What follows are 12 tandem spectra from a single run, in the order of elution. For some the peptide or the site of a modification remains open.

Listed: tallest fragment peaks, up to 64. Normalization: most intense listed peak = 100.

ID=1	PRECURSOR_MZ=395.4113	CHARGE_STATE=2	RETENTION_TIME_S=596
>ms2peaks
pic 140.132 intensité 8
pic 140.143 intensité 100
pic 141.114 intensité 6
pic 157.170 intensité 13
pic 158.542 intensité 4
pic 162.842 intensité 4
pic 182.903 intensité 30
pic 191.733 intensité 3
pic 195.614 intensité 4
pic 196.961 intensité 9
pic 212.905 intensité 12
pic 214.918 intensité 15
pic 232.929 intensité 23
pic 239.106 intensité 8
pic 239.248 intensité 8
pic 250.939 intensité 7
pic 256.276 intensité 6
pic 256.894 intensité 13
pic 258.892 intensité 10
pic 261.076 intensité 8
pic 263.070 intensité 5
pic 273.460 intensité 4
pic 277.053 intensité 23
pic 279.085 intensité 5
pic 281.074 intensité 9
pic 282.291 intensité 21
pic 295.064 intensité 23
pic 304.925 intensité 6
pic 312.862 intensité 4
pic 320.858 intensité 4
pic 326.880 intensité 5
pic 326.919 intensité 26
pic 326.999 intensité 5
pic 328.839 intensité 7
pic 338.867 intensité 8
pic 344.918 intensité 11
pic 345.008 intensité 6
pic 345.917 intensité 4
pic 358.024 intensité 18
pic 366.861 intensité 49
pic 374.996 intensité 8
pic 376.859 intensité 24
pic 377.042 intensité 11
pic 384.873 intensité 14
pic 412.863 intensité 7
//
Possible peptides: not identified

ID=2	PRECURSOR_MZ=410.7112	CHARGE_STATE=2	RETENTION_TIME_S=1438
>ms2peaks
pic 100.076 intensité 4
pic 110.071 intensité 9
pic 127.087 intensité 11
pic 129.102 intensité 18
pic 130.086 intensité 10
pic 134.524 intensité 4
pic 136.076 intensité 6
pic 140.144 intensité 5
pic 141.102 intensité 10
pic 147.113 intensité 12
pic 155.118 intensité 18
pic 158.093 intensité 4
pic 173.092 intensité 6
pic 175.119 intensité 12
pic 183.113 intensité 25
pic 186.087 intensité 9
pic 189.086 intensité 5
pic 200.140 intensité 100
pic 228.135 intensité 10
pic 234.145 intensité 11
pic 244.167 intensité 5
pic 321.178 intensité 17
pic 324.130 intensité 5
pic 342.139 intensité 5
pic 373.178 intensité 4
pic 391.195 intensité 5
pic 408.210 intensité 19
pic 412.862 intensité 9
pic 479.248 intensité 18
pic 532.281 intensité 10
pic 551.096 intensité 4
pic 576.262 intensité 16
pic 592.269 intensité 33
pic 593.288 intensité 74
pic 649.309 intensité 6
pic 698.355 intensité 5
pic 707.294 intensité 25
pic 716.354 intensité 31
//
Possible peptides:
#1 NINASSSK (confidence 98%)
Modified residues: none; Share of listed intensity explained: 55%; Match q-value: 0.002
Interpreted peaks: {"147.113": "y1 +K", "234.145": "y2 +S", "321.178": "y3 +S", "408.210": "y4 +S", "479.248": "y5 +A", "593.288": "y6 +N", "228.135": "b2 +NI", "129.102": "y1-H2O", "130.086": "y1-NH3", "576.262": "y6-NH3", "200.140": "a2", "158.093": "internal NA-CO", "186.087": "internal NA"}

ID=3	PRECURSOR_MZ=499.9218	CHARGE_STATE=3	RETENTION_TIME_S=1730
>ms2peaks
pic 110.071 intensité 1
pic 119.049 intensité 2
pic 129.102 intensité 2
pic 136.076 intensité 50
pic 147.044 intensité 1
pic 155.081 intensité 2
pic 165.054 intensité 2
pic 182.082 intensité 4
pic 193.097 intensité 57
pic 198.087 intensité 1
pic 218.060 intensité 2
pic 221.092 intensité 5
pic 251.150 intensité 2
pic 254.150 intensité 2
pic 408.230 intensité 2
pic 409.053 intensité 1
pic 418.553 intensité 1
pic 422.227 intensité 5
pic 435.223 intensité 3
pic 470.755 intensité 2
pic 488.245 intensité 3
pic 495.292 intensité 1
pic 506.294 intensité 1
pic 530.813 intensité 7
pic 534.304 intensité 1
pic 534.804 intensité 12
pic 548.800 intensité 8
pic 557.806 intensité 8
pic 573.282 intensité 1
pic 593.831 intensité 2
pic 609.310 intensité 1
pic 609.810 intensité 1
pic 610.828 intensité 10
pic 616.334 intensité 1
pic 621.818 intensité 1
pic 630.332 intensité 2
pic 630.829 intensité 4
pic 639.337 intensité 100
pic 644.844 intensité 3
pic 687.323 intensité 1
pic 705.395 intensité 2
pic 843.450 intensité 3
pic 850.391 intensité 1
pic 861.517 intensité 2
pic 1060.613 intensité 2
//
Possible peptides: none found

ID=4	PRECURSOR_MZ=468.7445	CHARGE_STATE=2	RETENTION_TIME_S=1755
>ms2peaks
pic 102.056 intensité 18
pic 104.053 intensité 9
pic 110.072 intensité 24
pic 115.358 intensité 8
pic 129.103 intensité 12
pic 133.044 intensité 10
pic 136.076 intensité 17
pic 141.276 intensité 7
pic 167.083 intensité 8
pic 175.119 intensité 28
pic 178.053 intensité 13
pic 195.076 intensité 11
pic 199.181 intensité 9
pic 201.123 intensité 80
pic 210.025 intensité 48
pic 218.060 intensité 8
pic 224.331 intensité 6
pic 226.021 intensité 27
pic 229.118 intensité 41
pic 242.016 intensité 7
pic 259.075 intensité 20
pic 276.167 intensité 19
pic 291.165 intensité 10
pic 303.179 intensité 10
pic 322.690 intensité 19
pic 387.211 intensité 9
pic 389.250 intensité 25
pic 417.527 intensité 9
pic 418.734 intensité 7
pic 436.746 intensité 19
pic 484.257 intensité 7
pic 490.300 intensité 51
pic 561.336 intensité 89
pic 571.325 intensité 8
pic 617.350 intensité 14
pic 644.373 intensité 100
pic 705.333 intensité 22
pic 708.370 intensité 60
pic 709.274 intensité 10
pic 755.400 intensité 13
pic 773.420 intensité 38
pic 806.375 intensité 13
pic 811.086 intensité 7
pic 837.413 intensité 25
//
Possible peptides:
#1 VEM[+15.9949]ATLTR (confidence 99%)
Modified residues: oxidation on M3; Share of listed intensity explained: 60%; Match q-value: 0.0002
Interpreted peaks: {"175.119": "y1 +R", "276.167": "y2 +T", "389.250": "y3 +L", "490.300": "y4 +T", "561.336": "y5 +A", "708.370": "y6 +M[+15.9949]", "837.413": "y7 +E", "229.118": "b2 +VE", "644.373": "y6-CH4SO", "773.420": "y7-CH4SO", "201.123": "a2", "436.746": "parent-CH4SO 2+", "102.056": "imm. E", "104.053": "imm. M"}

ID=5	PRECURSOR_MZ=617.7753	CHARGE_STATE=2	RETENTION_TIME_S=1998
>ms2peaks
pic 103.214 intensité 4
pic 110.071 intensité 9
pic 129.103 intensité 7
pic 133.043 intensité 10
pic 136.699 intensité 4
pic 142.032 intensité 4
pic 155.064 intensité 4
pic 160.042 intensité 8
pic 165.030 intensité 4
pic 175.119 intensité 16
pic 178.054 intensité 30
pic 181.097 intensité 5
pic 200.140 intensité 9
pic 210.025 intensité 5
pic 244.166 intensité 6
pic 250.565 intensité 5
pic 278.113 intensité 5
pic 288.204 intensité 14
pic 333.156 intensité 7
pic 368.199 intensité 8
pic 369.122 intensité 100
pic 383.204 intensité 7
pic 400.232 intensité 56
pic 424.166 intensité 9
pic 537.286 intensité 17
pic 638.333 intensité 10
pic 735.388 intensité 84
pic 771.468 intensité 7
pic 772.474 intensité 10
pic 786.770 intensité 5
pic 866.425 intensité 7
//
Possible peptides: not identified

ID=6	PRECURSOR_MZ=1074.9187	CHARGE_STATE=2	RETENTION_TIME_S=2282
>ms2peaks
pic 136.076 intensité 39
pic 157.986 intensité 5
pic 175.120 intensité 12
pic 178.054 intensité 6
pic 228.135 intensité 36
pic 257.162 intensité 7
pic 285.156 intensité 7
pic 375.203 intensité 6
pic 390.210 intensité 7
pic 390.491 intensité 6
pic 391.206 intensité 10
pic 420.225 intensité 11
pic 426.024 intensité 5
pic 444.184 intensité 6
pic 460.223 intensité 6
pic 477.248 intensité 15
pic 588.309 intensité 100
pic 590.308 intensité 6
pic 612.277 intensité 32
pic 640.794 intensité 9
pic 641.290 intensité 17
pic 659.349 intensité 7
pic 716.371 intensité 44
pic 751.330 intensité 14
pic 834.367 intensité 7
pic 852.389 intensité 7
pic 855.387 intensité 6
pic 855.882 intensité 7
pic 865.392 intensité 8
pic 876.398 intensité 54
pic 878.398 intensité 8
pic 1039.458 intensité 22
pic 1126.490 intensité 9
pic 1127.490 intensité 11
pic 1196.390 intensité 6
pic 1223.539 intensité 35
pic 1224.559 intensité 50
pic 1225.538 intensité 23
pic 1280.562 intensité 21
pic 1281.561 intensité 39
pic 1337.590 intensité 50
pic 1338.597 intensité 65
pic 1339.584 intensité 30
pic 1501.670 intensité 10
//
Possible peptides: not identified

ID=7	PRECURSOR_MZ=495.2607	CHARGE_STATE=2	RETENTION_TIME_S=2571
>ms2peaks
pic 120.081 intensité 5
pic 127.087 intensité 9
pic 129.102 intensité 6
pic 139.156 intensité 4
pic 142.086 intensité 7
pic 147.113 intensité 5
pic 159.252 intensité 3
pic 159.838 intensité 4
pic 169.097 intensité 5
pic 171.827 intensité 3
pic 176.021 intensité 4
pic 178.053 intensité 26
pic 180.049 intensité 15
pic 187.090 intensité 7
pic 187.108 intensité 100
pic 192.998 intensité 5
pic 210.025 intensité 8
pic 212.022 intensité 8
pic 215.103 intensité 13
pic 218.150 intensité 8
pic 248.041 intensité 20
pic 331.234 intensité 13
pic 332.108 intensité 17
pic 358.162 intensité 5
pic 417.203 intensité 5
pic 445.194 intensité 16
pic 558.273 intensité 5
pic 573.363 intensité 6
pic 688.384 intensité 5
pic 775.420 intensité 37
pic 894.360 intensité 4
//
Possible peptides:
#1 DVSDEILAK (confidence 95%)
Modified residues: none; Share of listed intensity explained: 61%; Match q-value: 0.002
Interpreted peaks: {"147.113": "y1 +K", "218.150": "y2 +A", "331.234": "y3 +L", "573.363": "y5 +EI", "688.384": "y6 +D", "775.420": "y7 +S", "215.103": "b2 +DV", "129.102": "y1-H2O", "187.108": "a2", "332.108": "internal SDE", "358.162": "internal DEI", "445.194": "internal SDEI"}

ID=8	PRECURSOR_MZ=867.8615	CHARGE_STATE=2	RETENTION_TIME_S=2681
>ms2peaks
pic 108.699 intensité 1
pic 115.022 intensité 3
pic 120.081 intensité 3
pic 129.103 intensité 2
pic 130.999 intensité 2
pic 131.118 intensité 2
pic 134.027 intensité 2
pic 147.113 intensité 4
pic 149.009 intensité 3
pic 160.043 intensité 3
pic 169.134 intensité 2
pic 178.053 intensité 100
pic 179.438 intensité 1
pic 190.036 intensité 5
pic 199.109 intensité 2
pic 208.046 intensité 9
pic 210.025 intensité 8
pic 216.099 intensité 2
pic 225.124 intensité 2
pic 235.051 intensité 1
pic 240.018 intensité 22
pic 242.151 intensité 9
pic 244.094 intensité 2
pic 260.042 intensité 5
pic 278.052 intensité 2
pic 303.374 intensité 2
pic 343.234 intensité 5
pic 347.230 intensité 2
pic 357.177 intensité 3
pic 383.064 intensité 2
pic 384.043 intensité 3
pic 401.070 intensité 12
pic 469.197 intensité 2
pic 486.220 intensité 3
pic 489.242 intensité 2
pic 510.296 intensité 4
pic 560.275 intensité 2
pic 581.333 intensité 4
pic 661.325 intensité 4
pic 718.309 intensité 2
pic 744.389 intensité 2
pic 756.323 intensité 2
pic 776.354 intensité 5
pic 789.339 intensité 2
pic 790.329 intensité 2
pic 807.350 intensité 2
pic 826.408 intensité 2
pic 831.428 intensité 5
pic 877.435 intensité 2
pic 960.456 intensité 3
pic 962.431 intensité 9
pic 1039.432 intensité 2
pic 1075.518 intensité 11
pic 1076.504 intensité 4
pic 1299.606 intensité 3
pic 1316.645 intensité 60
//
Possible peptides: not identified

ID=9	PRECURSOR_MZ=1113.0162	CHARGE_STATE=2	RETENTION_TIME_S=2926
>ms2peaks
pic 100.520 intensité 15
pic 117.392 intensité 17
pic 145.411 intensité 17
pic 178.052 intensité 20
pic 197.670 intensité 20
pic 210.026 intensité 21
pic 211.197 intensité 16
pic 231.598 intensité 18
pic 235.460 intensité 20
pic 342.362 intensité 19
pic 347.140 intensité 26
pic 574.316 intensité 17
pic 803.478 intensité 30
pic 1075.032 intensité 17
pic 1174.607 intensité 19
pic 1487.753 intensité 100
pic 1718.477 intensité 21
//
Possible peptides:
#1 M[+15.9949]AQDFEPASVTEITDQEAVK (confidence 60%)
Interpreted peaks: {"574.316": "y5", "1487.753": "y14", "347.140": "b3 +M[+15.9949]AQ"}

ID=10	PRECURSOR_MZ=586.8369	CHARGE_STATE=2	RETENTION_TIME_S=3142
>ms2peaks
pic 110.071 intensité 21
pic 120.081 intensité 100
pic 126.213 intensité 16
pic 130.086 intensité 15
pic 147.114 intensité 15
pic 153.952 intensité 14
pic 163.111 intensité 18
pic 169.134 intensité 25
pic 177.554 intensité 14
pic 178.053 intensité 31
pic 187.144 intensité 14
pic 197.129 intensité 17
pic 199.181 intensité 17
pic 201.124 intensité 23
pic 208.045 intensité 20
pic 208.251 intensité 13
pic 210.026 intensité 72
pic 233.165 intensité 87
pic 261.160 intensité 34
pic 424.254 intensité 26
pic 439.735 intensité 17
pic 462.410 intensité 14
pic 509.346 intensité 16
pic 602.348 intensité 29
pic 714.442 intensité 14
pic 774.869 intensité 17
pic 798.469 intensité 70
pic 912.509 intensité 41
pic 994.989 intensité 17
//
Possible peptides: no reliable match

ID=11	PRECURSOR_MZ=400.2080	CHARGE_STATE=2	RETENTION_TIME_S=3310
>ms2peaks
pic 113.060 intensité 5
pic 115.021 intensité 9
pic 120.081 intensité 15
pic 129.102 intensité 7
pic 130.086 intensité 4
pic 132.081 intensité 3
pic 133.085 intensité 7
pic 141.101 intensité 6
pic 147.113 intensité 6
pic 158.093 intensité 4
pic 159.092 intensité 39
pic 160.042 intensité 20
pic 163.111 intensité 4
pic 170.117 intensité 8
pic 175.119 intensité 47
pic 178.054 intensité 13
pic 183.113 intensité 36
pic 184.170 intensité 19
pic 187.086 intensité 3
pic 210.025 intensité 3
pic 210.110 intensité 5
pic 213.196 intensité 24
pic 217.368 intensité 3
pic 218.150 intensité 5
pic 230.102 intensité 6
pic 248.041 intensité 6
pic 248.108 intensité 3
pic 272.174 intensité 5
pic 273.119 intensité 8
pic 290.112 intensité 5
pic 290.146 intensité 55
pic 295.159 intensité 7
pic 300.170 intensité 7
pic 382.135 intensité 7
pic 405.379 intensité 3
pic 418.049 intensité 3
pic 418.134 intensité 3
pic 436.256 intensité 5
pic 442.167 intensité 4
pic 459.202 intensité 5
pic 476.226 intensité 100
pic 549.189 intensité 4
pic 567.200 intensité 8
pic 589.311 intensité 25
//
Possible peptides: no reliable match

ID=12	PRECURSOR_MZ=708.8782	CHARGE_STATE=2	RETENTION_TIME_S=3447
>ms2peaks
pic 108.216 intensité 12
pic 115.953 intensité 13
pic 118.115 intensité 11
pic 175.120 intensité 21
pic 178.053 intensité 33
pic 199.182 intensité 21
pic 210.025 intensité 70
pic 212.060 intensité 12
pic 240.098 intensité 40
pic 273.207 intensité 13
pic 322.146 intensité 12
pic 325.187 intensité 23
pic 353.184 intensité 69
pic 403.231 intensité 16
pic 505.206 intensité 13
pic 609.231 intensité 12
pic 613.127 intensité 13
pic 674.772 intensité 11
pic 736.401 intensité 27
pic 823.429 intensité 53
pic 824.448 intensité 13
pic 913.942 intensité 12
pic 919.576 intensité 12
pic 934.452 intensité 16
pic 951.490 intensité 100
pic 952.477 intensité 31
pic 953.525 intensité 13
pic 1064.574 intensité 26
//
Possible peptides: unknown

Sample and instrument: The protease used was trypsin. Run on Q Exactive, fragmented with HCD.